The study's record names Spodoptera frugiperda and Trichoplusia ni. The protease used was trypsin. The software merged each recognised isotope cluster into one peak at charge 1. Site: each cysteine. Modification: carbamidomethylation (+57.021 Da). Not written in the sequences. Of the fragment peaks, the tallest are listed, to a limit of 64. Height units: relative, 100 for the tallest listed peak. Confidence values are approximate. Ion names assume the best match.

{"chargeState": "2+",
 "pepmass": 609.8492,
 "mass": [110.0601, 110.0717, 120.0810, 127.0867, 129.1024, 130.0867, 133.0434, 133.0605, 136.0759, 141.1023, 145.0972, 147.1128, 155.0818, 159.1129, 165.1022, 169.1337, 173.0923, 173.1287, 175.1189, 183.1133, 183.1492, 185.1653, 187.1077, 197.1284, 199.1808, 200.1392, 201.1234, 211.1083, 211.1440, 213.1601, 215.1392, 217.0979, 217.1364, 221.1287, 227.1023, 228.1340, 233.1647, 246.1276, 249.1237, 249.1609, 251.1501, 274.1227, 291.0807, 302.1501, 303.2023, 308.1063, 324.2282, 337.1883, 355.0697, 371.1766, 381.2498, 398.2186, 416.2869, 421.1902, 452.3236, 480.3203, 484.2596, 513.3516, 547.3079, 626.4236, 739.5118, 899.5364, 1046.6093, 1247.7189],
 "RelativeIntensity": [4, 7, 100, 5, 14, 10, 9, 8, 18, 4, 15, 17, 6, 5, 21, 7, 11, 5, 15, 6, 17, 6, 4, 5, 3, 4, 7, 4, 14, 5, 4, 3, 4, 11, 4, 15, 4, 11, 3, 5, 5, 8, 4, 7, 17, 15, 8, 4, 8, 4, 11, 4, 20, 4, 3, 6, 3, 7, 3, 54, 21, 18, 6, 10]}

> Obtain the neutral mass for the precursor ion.
1217.684 Da, obtained as 2 × (m/z − 1.00728).

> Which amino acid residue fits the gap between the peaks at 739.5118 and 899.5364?
The gap comes to 160.0246. The residue that fits is cysteine (C) with carbamidomethylation, residue mass 160.0306.

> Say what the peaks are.
147.1128 = y1 +K | 303.2023 = y3 +GV | 416.2869 = y4 +I | 626.4236 = y6 +PI | 739.5118 = y7 +L | 899.5364 = y8 +C | 1046.6093 = y9 +F | 173.0923 = b2 +AT | 129.1024 = y1-H2O | 130.0867 = y1-NH3 | 155.0818 = b2-H2O | 302.1501 = b3-H2O | 145.0972 = a2 | 183.1492 = int(LP-CO) | 211.1440 = int(LP) | 221.1287 = int(TF-CO) | 246.1276 = int(CL-CO) | 249.1237 = int(TF) | 274.1227 = int(CL) | 308.1063 = int(FC) | 324.2282 = int(LPI) | 371.1766 = int(CLP) | 381.2498 = int(PIIG) | 421.1902 = int(FCL) | 480.3203 = int(PIIGV) | 484.2596 = int(CLPI) | 120.0810 = immonium F | 133.0434 = immonium C(cam)

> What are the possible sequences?
* ATFCLPIIGVK | very strong, 99%

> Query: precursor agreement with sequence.
A theoretical m/z of 609.8494 puts the error at -0.3 ppm.

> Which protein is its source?
Ribosome biogenesis protein NSA2 homolog (SFRICE_027142, A0A2H1WQN3, Spodoptera frugiperda), residues 189 to 199 (not unique: other genes encoding it, 2).